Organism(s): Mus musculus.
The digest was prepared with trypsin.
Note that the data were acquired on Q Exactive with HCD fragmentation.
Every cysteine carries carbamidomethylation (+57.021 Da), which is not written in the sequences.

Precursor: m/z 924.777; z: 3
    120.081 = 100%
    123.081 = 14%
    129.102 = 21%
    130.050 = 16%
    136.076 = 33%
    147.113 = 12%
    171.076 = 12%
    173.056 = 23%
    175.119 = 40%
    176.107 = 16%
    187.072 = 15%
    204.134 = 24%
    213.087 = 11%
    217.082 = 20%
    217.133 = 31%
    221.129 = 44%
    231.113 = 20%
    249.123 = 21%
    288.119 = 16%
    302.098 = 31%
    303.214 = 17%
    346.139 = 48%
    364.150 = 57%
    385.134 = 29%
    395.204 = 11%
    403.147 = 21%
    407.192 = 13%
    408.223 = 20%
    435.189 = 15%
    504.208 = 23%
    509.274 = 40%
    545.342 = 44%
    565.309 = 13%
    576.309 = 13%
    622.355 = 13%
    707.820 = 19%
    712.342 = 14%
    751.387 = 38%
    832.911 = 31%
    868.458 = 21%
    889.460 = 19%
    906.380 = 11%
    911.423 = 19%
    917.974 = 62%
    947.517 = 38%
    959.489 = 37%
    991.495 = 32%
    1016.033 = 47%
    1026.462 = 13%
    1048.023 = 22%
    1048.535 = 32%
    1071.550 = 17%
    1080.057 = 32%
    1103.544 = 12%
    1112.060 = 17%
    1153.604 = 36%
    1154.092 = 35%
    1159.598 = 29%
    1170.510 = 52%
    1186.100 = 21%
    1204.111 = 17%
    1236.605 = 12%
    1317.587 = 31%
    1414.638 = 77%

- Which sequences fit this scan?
  DGETFQLM[Oxidation]GLYGREPDLSSDIKER
Confidence: 0.99
Other candidates: none found

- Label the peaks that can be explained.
  - 175.119: y1
- 545.342: y4
- 947.517: y8
- 1159.598: y10
- 751.387: y13^2
- 832.911: y14^2
- 889.460: y15^2
- 917.974: y16^2
- 991.495: y17^2
- 1048.023: y18^2
- 1112.060: y19^2
- 173.056: b2
- 302.098: b3
- 403.147: b4
- 959.489: y17-CH4SO^2
- 1016.033: y18-CH4SO^2
- 1080.057: y19-CH4SO^2
- 1103.544: y19-NH3^2
- 385.134: b4-H2O
- 288.119: internal GET
- 120.081: imm F
- 136.076: imm Y
Probably co-isolated: FTDAPFGSDCEITGFGK (2+), giving y1 147.113, y2 204.134, b2 249.123, b3 364.150, y4 408.223, b4 435.189, y5 509.274, y6 622.355, y9 1026.462, y11 1170.510, y12 1317.587, y13 1414.638